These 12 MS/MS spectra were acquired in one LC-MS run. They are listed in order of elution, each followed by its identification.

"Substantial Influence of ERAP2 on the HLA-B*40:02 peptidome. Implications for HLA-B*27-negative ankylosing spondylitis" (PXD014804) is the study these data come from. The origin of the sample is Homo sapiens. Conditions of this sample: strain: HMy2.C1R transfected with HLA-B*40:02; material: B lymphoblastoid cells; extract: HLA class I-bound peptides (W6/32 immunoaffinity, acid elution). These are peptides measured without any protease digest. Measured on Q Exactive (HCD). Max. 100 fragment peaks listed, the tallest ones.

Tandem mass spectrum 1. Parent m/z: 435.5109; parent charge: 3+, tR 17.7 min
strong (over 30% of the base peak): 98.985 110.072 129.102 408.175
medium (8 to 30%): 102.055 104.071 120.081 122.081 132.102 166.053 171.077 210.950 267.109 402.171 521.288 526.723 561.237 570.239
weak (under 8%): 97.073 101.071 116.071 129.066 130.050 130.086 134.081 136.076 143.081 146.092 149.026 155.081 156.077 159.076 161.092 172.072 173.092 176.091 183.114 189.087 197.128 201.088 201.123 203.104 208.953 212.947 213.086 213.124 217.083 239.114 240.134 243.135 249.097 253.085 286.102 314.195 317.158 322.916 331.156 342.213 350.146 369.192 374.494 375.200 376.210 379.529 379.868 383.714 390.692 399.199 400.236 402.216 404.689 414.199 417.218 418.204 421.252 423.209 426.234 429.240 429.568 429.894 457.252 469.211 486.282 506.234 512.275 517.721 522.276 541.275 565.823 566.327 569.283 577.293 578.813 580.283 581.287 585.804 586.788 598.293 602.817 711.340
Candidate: HEKEHFEDSM(ox) - confident
Elemental formula: C54H77N15O21S
Peak identities: 166.053 -> y1; 253.085 -> y2; 267.109 -> b2; 331.156 -> b5++; 404.689 -> b6++; 469.211 -> b7++; 526.723 -> b8++; 570.239 -> b9++; 189.087 -> y2-CH4SO; 249.097 -> b2-H2O; 506.234 -> b4-H2O; 517.721 -> b8-H2O++; 561.237 -> b9-H2O++; 239.114 -> a2; 102.055 -> Imm-E; 110.072 -> Imm-H; 120.081 -> Imm-F

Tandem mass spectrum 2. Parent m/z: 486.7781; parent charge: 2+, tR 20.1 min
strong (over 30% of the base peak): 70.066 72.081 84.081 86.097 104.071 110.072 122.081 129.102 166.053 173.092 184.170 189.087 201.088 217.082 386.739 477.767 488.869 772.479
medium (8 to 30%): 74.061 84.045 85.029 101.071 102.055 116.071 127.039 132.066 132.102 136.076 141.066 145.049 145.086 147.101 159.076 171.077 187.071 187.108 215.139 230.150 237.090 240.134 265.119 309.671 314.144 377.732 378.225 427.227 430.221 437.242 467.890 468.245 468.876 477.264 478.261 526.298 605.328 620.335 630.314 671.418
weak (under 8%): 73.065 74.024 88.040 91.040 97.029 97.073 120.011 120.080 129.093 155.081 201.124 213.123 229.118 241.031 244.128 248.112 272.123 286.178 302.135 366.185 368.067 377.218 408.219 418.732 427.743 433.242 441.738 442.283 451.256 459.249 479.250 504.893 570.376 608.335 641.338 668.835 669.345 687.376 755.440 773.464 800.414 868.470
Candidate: AETTKRPAV - confident
Elemental formula: C41H73N13O14
Peak identities: 286.178 -> y3; 442.283 -> y4; 570.376 -> y5; 671.418 -> y6; 772.479 -> y7; 386.739 -> y7++; 451.256 -> y8++; 201.088 -> b2; 302.135 -> b3; 687.376 -> b6; 755.440 -> y7-NH3; 377.732 -> y7-H2O++; 378.225 -> y7-NH3++; 173.092 -> a2; 477.767 -> precursor-H2O++; 478.261 -> precursor-NH3++; 70.066 -> Imm-P; 72.081 -> Imm-V; 74.061 -> Imm-T; 84.045 -> Imm-E-H2O; 84.081 -> Imm-K-NH3; 102.055 -> Imm-E

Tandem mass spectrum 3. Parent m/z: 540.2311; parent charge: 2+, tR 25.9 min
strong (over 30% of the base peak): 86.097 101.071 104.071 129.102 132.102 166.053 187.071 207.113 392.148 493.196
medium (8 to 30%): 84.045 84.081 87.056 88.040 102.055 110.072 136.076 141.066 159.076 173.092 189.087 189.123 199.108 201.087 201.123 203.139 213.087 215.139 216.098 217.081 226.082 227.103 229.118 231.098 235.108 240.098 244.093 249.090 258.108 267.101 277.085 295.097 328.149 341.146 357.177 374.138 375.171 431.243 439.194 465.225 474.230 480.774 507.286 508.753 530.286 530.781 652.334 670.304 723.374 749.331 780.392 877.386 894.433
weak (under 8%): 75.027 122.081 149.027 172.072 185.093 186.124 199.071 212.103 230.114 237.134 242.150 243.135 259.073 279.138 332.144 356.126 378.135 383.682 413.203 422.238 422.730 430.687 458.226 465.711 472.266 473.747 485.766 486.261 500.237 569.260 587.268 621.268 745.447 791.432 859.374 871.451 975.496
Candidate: VEQTETPEM(ox) - confident
Elemental formula: C43H70N10O20S
Peak identities: 166.053 -> y1; 295.097 -> y2; 392.148 -> y3; 493.196 -> y4; 229.118 -> b2; 357.177 -> b3; 458.226 -> b4; 587.268 -> b5; 231.098 -> y2-CH4SO; 277.085 -> y2-H2O; 328.149 -> y3-CH4SO; 374.138 -> y3-H2O; 569.260 -> b5-H2O; 670.304 -> b6-H2O; 201.123 -> a2; 332.144 -> internal-TET; 84.045 -> Imm-E-H2O; 101.071 -> Imm-Q; 102.055 -> Imm-E
Another precursor seems to contribute: GENGAGKSTM(ox)L [z=2] - 132.102 -> y1; 187.071 -> b2; 279.138 -> y2; 652.334 -> y6; 723.374 -> y7; 780.392 -> y8; 894.433 -> y9

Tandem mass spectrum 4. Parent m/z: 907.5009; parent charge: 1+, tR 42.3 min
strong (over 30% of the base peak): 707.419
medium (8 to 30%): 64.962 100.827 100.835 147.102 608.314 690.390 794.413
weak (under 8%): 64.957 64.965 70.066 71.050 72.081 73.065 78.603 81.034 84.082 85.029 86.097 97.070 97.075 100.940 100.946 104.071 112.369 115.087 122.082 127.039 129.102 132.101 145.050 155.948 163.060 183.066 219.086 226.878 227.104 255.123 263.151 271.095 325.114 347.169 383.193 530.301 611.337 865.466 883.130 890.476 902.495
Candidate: AEPGPRPAL - fairly confident
Elemental formula: C40H66N12O12
Peak identities: 132.101 -> y1; 707.419 -> y7; 608.314 -> b6; 690.390 -> y7-NH3; 890.476 -> precursor-NH3; 227.104 -> internal-EP; 70.066 -> Imm-P; 86.097 -> Imm-L/I

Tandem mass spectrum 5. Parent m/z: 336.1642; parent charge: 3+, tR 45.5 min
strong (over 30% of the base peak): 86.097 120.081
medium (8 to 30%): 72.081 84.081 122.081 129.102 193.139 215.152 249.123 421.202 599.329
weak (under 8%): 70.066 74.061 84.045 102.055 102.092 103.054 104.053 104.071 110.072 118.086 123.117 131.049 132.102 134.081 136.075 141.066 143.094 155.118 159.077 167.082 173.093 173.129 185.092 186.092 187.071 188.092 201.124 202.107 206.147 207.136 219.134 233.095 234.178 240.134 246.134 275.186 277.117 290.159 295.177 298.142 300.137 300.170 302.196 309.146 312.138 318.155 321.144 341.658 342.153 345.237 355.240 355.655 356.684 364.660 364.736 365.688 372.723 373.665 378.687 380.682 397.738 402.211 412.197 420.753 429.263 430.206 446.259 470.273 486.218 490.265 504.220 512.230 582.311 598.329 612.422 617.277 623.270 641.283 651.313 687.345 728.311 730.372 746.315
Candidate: FEMSRHSL - confident
Elemental formula: C43H67N13O13S
Peak identities: 132.102 -> y1; 219.134 -> y2; 599.329 -> y5; 300.170 -> y5++; 730.372 -> y6; 365.688 -> y6++; 430.206 -> y7++; 277.117 -> b2; 201.124 -> y2-H2O; 356.684 -> y6-H2O++; 421.202 -> y7-H2O++; 249.123 -> a2; 84.045 -> Imm-E-H2O; 86.097 -> Imm-L/I; 102.055 -> Imm-E; 104.053 -> Imm-M; 110.072 -> Imm-H; 120.081 -> Imm-F

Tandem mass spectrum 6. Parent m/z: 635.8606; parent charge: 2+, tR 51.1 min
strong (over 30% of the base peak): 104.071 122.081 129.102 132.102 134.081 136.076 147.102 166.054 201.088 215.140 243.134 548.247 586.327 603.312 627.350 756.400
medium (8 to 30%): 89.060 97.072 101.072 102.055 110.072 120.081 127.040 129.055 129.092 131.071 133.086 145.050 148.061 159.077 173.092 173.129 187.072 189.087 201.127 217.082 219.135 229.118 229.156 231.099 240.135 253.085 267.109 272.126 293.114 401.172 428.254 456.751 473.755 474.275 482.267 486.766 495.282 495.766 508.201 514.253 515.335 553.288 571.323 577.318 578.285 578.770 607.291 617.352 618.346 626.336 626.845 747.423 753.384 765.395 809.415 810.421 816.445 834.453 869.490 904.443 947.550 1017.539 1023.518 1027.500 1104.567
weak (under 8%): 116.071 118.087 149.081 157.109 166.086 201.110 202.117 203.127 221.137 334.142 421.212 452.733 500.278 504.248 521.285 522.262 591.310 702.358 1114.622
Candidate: RELEVERQIV - fairly confident
Elemental formula: C54H95N17O18
Peak identities: 118.087 -> y1; 515.335 -> y4; 1114.622 -> y9; 627.350 -> b5; 756.400 -> b6; 456.751 -> b7++; 577.318 -> b9++; 1023.518 -> b8-NH3; 626.845 -> precursor-H2O++; 101.072 -> Imm-Q; 102.055 -> Imm-E

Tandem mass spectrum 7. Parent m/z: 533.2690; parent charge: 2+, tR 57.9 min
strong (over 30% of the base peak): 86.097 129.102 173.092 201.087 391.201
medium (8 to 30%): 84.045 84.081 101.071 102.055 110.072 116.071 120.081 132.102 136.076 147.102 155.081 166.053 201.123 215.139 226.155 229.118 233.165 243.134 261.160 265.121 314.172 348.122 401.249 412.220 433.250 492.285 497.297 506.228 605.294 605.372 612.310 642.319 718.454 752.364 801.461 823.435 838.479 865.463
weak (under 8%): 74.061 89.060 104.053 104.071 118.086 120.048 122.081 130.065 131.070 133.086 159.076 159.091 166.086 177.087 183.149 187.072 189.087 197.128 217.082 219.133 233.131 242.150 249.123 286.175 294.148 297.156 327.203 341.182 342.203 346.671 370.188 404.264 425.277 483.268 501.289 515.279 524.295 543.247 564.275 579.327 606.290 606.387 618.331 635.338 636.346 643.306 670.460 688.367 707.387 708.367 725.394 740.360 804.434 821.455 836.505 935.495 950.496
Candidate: AELFVDPKM(ox) - confident
Elemental formula: C48H76N10O15S
Peak identities: 166.053 -> y1; 294.148 -> y2; 391.201 -> y3; 506.228 -> y4; 605.294 -> y5; 752.364 -> y6; 201.087 -> b2; 314.172 -> b3; 327.203 -> y3-CH4SO; 688.367 -> y6-CH4SO; 173.092 -> a2; 286.175 -> a3; 341.182 -> internal-DPK; 84.045 -> Imm-E-H2O; 84.081 -> Imm-K-NH3; 86.097 -> Imm-L/I; 102.055 -> Imm-E; 104.053 -> Imm-M; 120.081 -> Imm-F

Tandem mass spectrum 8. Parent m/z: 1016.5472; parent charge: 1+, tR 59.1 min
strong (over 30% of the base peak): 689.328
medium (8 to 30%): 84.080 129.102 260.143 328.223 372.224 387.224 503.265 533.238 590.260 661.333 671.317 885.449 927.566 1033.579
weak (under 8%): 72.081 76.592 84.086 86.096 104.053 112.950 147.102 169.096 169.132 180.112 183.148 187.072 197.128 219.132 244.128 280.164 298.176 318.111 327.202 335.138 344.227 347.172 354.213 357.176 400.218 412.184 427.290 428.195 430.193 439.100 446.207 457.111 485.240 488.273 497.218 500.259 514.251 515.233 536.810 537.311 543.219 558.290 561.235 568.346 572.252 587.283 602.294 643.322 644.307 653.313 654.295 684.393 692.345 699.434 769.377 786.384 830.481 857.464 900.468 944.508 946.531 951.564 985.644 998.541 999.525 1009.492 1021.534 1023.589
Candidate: GEMKSGVPVL - confident
Elemental formula: C44H77N11O14S
Peak identities: 328.223 -> y3; 427.290 -> y4; 699.434 -> y7; 830.481 -> y8; 187.072 -> b2; 318.111 -> b3; 446.207 -> b4; 533.238 -> b5; 590.260 -> b6; 689.328 -> b7; 786.384 -> b8; 885.449 -> b9; 515.233 -> b5-H2O; 572.252 -> b6-H2O; 671.317 -> b7-H2O; 661.333 -> a7; 998.541 -> precursor-H2O; 999.525 -> precursor-NH3; 169.132 -> internal-VP-CO; 197.128 -> internal-VP; 244.128 -> internal-SGV; 260.143 -> internal-MK; 347.172 -> internal-MKS; 372.224 -> internal-KSGV; 72.081 -> Imm-V; 84.080 -> Imm-K-NH3; 86.096 -> Imm-L/I; 104.053 -> Imm-M

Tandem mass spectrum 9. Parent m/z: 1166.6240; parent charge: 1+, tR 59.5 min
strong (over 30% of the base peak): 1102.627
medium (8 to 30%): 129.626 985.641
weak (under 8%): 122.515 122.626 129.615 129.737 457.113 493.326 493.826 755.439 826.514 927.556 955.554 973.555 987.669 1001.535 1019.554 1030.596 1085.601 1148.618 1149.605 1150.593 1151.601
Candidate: REKIVEVM(ox)F - fairly confident
Elemental formula: C52H87N13O15S
Peak identities: 755.439 -> b6; 1001.535 -> b8; 973.555 -> a8; 1102.627 -> precursor-CH4SO; 1148.618 -> precursor-H2O; 1149.605 -> precursor-NH3

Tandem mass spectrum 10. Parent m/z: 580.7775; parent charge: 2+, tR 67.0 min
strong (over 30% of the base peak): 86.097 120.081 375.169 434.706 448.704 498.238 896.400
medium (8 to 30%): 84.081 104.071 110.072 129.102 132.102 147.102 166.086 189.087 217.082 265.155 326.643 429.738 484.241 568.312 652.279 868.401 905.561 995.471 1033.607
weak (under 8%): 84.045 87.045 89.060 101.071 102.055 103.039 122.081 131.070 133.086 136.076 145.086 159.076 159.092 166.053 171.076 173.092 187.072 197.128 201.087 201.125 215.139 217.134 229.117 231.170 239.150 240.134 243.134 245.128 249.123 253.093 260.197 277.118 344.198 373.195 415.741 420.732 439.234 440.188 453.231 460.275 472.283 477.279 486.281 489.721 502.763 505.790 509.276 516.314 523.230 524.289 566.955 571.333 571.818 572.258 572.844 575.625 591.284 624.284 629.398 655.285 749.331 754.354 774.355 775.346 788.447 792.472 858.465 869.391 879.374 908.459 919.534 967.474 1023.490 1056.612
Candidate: HDRNEPFVF - confident
Elemental formula: C53H73N15O15
Peak identities: 166.086 -> y1; 265.155 -> y2; 509.276 -> y4; 908.459 -> y7; 1023.490 -> y8; 253.093 -> b2; 652.279 -> b5; 326.643 -> b5++; 749.331 -> b6; 375.169 -> b6++; 896.400 -> b7; 448.704 -> b7++; 995.471 -> b8; 498.238 -> b8++; 879.374 -> b7-NH3; 440.188 -> b7-NH3++; 489.721 -> b8-NH3++; 624.284 -> a5; 868.401 -> a7; 967.474 -> a8; 217.134 -> internal-PF-CO; 245.128 -> internal-PF; 344.198 -> internal-PFV; 84.045 -> Imm-E-H2O; 102.055 -> Imm-E; 110.072 -> Imm-H; 120.081 -> Imm-F

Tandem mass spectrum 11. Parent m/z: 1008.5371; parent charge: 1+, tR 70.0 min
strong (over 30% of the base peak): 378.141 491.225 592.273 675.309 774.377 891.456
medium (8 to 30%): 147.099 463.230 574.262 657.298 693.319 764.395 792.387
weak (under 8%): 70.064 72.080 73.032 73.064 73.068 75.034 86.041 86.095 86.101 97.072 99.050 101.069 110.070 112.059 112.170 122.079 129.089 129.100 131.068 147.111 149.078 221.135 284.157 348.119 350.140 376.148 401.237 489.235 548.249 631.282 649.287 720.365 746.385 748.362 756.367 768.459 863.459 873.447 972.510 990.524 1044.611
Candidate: (pyro)-QEHITTVVV - confident
Elemental formula: C45H73N11O15
Peak identities: 768.459 -> y7; 378.141 -> b3; 491.225 -> b4; 592.273 -> b5; 693.319 -> b6; 792.387 -> b7; 891.456 -> b8; 574.262 -> b5-H2O; 675.309 -> b6-H2O; 774.377 -> b7-H2O; 873.447 -> b8-H2O; 463.230 -> a4; 764.395 -> a7; 863.459 -> a8; 990.524 -> precursor-H2O; 401.237 -> internal-TTVV; 72.080 -> Imm-V; 86.095 -> Imm-L/I; 101.069 -> Imm-Q; 110.070 -> Imm-H

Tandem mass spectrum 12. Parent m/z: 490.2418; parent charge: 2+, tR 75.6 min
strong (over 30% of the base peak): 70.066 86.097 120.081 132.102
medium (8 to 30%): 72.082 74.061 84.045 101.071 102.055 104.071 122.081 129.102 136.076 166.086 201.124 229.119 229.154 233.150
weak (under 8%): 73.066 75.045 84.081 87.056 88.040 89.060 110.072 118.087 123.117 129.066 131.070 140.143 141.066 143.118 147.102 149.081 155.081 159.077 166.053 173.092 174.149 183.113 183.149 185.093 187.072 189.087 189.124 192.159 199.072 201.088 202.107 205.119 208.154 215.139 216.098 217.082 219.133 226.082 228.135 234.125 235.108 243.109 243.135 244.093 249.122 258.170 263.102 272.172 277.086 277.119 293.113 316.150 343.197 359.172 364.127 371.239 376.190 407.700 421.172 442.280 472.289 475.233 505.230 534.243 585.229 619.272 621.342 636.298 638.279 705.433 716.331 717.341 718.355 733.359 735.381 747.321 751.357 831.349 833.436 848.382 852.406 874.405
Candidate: LDFENQTL - confident
Elemental formula: C43H66N10O16
Peak identities: 132.102 -> y1; 233.150 -> y2; 751.357 -> y6; 229.119 -> b2; 376.190 -> b3; 505.230 -> b4; 619.272 -> b5; 848.382 -> b7; 215.139 -> y2-H2O; 343.197 -> y3-H2O; 733.359 -> y6-H2O; 831.349 -> b7-NH3; 201.124 -> a2; 74.061 -> Imm-T; 84.045 -> Imm-E-H2O; 86.097 -> Imm-L/I; 87.056 -> Imm-N; 88.040 -> Imm-D; 101.071 -> Imm-Q; 102.055 -> Imm-E; 120.081 -> Imm-F